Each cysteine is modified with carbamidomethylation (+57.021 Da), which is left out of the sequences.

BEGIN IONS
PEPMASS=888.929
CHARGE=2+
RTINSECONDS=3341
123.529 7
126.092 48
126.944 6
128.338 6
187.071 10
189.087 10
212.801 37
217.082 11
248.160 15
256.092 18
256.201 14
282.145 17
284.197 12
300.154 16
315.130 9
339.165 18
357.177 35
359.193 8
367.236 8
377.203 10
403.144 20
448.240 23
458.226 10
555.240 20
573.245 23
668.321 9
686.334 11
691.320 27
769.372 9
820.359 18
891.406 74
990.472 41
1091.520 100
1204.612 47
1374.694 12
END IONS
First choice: DTGEK[+42.0106]LTVAENEAETK [firm]
Monoisotopic mass: 1775.8425 Da | From protein: Bifunctional glutamate/proline--tRNA ligase (EPRS1, P07814) | Location: 1385-1400 | Neutral mass: 1775.843 Da | Residues the ladder does not order: D1-T2, G3-E4, N11-E12, T15-K16
Peak identities: y2 +TK = 248.160, y3 +E = 377.203, y4 +A = 448.240, y6 +NE = 691.320, y7 +E = 820.359, y8 +A = 891.406, y9 +V = 990.472, y10 +T = 1091.520, y11 +L = 1204.612, y12 +K[+42.0106] = 1374.694, b2 +DT = 217.082, b4 +GE = 403.144, b5 +K[+42.0106] = 573.245, b6 +L = 686.334, y3-H2O = 359.193, b3-H2O = 256.092, b5-H2O = 555.240, b6-H2O = 668.321, b7-H2O = 769.372, a2 = 189.087, internal GE = 187.071, internal K[+42.0106]L-CO = 256.201, internal EK[+42.0106]-H2O = 282.145, internal K[+42.0106]L = 284.197, internal EK[+42.0106] = 300.154, internal AEN = 315.130, internal GEK[+42.0106]-H2O = 339.165, internal GEK[+42.0106] = 357.177, internal TGEK[+42.0106] = 458.226, K(ac)-NH3 immonium = 126.092

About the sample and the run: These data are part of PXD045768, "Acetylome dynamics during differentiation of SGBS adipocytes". Species sampled: Homo sapiens. Urea lysis, reduction/alkylation, tryptic digestion, acetyl-lysine peptide immunoaffinity enrichment (PTMScan); label-free nanoLC C18 170 min gradient, Q Exactive HF positive-mode DDA top 10. enzyme=trypsin. What were the spectra measured on? Q Exactive HF.